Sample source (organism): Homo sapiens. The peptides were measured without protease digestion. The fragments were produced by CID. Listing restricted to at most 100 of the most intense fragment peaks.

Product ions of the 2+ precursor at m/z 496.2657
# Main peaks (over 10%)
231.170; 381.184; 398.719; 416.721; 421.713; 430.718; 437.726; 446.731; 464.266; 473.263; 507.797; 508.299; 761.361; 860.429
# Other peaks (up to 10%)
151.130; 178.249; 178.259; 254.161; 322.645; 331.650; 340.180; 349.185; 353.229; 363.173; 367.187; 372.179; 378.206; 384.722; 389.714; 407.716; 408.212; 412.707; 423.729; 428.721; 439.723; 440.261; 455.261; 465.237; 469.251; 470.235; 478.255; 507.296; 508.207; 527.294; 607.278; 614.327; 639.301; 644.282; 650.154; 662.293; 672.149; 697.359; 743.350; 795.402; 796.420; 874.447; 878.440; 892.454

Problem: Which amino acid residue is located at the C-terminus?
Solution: L/I (leucine or isoleucine).

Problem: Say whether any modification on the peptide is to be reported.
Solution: Yes. Modification list: oxidation on M7.

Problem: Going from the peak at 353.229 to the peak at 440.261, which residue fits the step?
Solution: Measured gap 87.032 versus residue mass 87.032: a match to serine (S).

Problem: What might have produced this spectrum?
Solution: {"VPRSSSM[+15.9949]VL": "99%"}

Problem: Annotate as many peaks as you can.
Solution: 430.718 = b8++, 761.361 = b7, 381.184 = b7++, 860.429 = b8, 464.266 = p-CH4SO++, 437.726 = y8-H2O++, 446.731 = y8++, 421.713 = b8-H2O++, 231.170 = y2, 372.179 = b7-H2O++, 662.293 = internal PRSSSM[+15.9949], 353.229 = b3, 874.447 = y8-H2O, 614.327 = b6, 527.294 = b5, 795.402 = y7, 254.161 = internal PR, 892.454 = y8, 639.301 = y6, 697.359 = b7-CH4SO, 378.206 = y3, 743.350 = b7-H2O, 465.237 = y4, 440.261 = b4

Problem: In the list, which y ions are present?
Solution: y2, y3, y4, y6, y7 and y8.